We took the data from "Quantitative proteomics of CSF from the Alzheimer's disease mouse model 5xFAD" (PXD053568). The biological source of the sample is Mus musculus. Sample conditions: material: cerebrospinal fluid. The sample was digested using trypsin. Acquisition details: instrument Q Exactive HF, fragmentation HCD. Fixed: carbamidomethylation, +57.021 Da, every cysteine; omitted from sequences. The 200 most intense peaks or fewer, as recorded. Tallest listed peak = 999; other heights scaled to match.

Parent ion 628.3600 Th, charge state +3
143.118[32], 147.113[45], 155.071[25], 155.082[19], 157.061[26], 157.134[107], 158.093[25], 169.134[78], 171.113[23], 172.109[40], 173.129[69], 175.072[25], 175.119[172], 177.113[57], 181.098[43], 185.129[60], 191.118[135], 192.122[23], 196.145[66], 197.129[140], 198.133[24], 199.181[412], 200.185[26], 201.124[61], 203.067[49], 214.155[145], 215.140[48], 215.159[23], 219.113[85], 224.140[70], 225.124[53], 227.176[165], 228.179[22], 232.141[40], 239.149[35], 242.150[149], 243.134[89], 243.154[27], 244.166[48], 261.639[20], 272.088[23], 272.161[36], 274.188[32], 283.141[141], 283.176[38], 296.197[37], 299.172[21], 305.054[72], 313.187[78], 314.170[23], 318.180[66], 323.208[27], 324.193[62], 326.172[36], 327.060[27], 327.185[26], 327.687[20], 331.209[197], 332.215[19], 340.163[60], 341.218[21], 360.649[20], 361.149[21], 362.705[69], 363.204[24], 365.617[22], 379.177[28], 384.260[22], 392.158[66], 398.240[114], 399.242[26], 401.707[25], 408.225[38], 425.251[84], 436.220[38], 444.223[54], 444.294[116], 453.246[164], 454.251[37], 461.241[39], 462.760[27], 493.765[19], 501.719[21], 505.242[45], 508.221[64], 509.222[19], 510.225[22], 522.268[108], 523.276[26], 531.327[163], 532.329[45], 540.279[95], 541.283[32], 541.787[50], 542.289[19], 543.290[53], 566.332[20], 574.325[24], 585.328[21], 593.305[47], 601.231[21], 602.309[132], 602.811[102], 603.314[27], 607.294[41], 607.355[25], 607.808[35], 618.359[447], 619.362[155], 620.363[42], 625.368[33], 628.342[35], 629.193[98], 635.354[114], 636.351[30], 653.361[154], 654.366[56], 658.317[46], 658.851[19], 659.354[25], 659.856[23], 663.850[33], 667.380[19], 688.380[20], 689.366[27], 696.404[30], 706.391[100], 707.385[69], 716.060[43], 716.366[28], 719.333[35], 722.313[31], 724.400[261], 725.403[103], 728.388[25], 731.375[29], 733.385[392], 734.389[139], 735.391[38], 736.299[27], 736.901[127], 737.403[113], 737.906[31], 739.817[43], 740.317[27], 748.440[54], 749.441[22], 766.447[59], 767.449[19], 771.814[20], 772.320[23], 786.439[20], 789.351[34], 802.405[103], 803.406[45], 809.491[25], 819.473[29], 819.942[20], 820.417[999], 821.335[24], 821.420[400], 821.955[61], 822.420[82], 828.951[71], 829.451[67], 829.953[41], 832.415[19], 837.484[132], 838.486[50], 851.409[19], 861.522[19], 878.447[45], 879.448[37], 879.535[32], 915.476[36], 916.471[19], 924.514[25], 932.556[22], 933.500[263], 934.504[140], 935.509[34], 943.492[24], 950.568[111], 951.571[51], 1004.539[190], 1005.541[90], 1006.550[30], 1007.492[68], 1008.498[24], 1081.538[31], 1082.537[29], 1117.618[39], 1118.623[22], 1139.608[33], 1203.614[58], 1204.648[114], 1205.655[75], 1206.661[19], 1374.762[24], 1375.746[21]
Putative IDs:
* LLPGQGLSLAISDSSIGVR, probability 99%
Molecular formula: C82H143N23O27; Monoisotopic mass: 1882.0524 Da; Precursor error: +3.1 ppm; Explained intensity: 52%; Cleavages seen: 15 of 18; Source protein: Lipopolysaccharide-binding protein (Lbp, Q61805); Species: Mus musculus; Measured neutral mass: 1882.058 Da
Ions assigned: 143.118 internal GL-28, 155.082 internal PG, 157.061 internal SS-18, 157.134 internal LA-28, 158.093 y1-17, 171.113 internal GL, 173.129 internal LS-28, 175.072 internal SS, 175.119 y1, 185.129 internal LA, 199.181 a2, 200.185 a2 isotope, 201.124 internal LS, 203.067 internal SD, 227.176 b2, 228.179 b2 isotope, 272.161 internal SLA, 274.188 y2, 283.141 internal PGQ, 299.172 internal QGL, 331.209 y3, 332.215 y3 isotope, 340.163 internal PGQG, 401.707 y8-18^2, 444.294 y4, 453.246 internal PGQGL, 454.251 internal PGQGL isotope, 493.765 y10-18^2, 531.327 y5, 532.329 y5 isotope, 540.279 internal PGQGLS, 541.283 internal PGQGLS isotope, 542.289 internal PGQGLS 2nd isotope, 566.332 b6, 618.359 y6, 619.362 y6 isotope, 620.363 y6 2nd isotope, 733.385 y7, 734.389 y7 isotope, 735.391 y7 2nd isotope, 748.440 b8-18, 749.441 b8-18 isotope, 766.447 b8, 767.449 b8 isotope, 802.405 y8-18, 803.406 y8-18 isotope, 819.942 y17-18^2, 820.417 y8, 821.420 y8 isotope, 822.420 y8 2nd isotope, 828.951 y17^2, 829.451 y17^2 isotope, 829.953 y17^2 2nd isotope, 861.522 b9-18, 879.535 b9, 932.556 b10-18, 933.500 y9, 934.504 y9 isotope, 935.509 y9 2nd isotope, 950.568 b10, 951.571 b10 isotope, 1004.539 y10, 1005.541 y10 isotope, 1006.550 y10 2nd isotope, 1117.618 y11, 1118.623 y11 isotope, 1204.648 y12, 1205.655 y12 isotope, 1206.661 y12 2nd isotope, 1374.762 y14